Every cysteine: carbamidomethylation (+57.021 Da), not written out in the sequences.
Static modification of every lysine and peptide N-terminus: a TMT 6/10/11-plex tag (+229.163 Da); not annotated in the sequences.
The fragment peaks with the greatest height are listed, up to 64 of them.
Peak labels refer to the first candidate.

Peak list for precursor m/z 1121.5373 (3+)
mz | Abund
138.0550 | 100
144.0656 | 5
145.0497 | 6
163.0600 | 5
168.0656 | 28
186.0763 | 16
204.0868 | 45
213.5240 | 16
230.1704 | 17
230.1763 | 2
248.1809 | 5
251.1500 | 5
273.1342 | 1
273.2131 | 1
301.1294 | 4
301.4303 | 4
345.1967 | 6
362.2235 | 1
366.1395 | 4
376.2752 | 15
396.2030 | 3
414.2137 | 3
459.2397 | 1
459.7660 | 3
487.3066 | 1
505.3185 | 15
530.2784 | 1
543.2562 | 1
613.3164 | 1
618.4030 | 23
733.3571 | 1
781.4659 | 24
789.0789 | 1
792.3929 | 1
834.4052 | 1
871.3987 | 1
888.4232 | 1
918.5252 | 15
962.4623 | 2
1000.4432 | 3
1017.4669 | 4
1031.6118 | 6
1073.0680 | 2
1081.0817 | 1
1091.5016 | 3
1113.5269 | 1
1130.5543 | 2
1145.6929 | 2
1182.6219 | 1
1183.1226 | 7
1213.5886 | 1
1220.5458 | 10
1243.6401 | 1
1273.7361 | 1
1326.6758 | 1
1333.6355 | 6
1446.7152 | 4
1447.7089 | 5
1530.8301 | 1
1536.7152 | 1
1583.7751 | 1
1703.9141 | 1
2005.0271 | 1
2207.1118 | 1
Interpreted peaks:
- 138.06: HexNAc fragment
- 204.09: HexNAc
- 168.07: HexNAc-2H2O
- 781.47: y(4)
- 618.40: y(3)
- 230.17: tag ion
- 186.08: HexNAc-H2O
- 376.28: y(1)
- 918.53: y(5)
- 505.32: y(2)
- 1031.61: y(6)
- 345.20: b(1)
- 144.07: HexNAc fragment
- 251.15: int LH
- 301.13: int HY
- 366.14: HexHexNAc
- 1017.47: b(7)
- 1000.44: b(7)-NH3
- 414.21: int LHY
- 459.77: y(5)^2
- 1130.55: b(8)
- 459.24: b(2)
- 1273.74: y(8)
- 1182.62: Y1^2
- 530.28: b(3)
- 273.13: int HY-CO
- 613.32: b(4)-H2O
- 1081.08: Y0^2
- 1113.53: b(8)-NH3
- 888.42: b(6)
- 1530.83: y(10)
- 543.26: int HYLE
- 487.31: y(2)-H2O
- 871.40: b(6)-NH3
- 1243.64: b(9)
First choice: DNATQEEILHYLEK carrying about 1200 Da of N-glycan of unsettled composition, taking the precursor as the M+1 isotope peak - 0.90

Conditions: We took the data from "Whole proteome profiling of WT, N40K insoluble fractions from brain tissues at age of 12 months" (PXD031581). The analysed material came from Mus musculus. Conditions of this sample: run type: fraction series; material: hippocampus; time: 12 months of age; extract: RIPA-insoluble fraction (8 M urea, 2% SDS); tmt mix: wild type and N40K transgenic; fraction: 32. For digestion, trypsin was used. Fragmentation by HCD; spectra measured on Q Exactive HF.